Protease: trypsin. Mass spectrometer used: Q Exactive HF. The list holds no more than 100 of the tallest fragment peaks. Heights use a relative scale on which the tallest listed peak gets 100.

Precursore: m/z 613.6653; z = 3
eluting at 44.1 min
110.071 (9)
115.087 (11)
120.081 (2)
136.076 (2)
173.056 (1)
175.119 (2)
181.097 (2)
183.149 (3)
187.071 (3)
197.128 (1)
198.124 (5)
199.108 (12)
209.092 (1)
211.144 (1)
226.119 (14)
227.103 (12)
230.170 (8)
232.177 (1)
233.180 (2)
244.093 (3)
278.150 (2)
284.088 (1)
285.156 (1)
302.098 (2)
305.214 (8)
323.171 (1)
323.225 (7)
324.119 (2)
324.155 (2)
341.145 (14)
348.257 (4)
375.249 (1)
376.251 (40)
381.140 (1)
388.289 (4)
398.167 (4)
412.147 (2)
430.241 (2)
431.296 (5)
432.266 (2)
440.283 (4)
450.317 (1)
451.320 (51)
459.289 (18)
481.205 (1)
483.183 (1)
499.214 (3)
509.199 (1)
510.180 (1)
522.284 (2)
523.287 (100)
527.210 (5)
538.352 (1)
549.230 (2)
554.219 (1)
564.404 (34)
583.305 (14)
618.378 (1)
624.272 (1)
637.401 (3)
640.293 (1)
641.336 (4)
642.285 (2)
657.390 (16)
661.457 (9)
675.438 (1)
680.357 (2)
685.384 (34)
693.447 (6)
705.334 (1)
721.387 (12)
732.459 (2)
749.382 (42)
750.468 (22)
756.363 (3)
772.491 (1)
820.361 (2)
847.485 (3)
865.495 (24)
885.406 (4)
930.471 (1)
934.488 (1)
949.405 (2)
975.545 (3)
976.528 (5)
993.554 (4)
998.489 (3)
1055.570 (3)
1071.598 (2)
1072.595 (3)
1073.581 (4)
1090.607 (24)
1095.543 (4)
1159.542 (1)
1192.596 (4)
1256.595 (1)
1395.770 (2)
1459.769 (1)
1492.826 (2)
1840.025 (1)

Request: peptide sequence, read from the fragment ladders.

The precursor appears at m/z 613.6653 with charge 3+; its neutral mass is 1837.974 Da.

We read the y series from the C-terminus, starting from water plus a proton (19.018):
y1 451.320: +432.302 = K(+304.21)
y2 564.404: +113.084 = L/I
y3 693.447: +129.043 = E
y4 750.468: +57.021 = G
y5 865.495: +115.027 = D
y6 993.554: +128.059 = Q
y7 1090.607: +97.053 = P
Last y ion to whole peptide (MH+): 748.37 = a gap (residues unknown)

The b-ion series, read from the N-terminus, with a start of 1.007 (one proton):
b1 376.251: +375.244 = A with the terminal +304.21
b2 523.287: +147.036 = M(+15.99)
b4 749.382: +226.095 = maybe E + P; order not shown

Combined: (+304.21)-AM(+15.99)(226.095 Da)PQDGELK(+304.21). These steps give only the mass of each gap. L is written for L/I.

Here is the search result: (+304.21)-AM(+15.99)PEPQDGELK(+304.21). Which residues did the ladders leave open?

Gap 226.095 -> PE (226.095)
The peptide's calculated mass is 1837.974 Da.

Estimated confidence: very strong
Fragment annotation: y1 = 451.320 | y2 = 564.404 | y3 = 693.447 | y4 = 750.468 | y5 = 865.495 | y6 = 993.554 | y7 = 1090.607 | b1 = 376.251 | b2 = 523.287 | b4 = 749.382 | y3-H2O = 675.438 | y4-H2O = 732.459 | y5-H2O = 847.485 | y6-H2O = 975.545 | y6-NH3 = 976.528 | y7-H2O = 1072.595 | y7-NH3 = 1073.581 | b2-CH4SO = 459.289 | b4-CH4SO = 685.384 | a1 = 348.257 | a4 = 721.387 | int(DG) = 173.056 | int(GE) = 187.071 | int(PQ-CO) = 198.124 | int(PE-CO) = 199.108 | int(PE-H2O) = 209.092 | int(PQ) = 226.119 | int(PE) = 227.103 | int(QD) = 244.093 | int(DGE-H2O) = 284.088 | int(DGE) = 302.098 | int(PEP) = 324.155 | int(PQD) = 341.145 | int(PQDG) = 398.167 | int(PQDGE) = 527.210 | int(PQDGEL) = 640.293 | intact tag = 305.214